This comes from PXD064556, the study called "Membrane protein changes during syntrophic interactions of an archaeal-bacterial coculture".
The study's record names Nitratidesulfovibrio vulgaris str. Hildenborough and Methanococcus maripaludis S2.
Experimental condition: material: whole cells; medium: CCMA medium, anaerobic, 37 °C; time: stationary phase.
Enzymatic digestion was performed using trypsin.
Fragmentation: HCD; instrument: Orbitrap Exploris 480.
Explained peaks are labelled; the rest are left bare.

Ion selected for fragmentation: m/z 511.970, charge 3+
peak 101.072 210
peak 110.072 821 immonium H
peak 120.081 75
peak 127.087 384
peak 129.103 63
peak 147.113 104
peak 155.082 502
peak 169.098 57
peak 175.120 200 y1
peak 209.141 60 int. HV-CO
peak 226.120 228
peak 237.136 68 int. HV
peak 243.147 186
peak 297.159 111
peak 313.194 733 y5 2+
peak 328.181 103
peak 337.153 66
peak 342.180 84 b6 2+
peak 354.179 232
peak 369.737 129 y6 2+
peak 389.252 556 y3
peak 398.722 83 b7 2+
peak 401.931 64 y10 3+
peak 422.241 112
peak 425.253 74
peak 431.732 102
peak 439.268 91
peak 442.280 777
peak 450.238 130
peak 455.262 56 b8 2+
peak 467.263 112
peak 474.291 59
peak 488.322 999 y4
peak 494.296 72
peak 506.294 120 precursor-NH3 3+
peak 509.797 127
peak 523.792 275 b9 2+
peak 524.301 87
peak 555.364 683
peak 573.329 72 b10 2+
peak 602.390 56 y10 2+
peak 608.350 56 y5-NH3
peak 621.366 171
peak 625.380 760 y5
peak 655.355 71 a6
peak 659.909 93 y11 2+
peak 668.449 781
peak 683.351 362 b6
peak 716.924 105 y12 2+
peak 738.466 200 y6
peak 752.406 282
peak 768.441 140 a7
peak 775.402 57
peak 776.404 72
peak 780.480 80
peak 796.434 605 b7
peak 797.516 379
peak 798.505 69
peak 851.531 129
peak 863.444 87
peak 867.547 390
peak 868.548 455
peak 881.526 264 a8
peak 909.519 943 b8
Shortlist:
1. TNDRPVLLHVLTR [high, 99%]
Modifications: none
Formula: C67H116N22O19
Theoretical neutral mass: 1532.8787 Da
Intensity explained: 51%
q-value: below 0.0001
Protein match: 1-deoxy-D-xylulose-5-phosphate synthase (dxs, Q72CD3)
Position in protein: 274-286
Organism: Nitratidesulfovibrio vulgaris
Measured neutral mass: 1532.888 Da
Order not shown by the fragments: R4-V6, L11-T12
Another precursor seems to contribute: GPAQIIPAVR, 2+, precursor 511.31. Ions: 155.082 (b2); 226.120 (b3); 354.179 (b4); 442.280 (y4); 467.263 (b5); 555.364 (y5); 668.449 (y6); 867.547 (y8)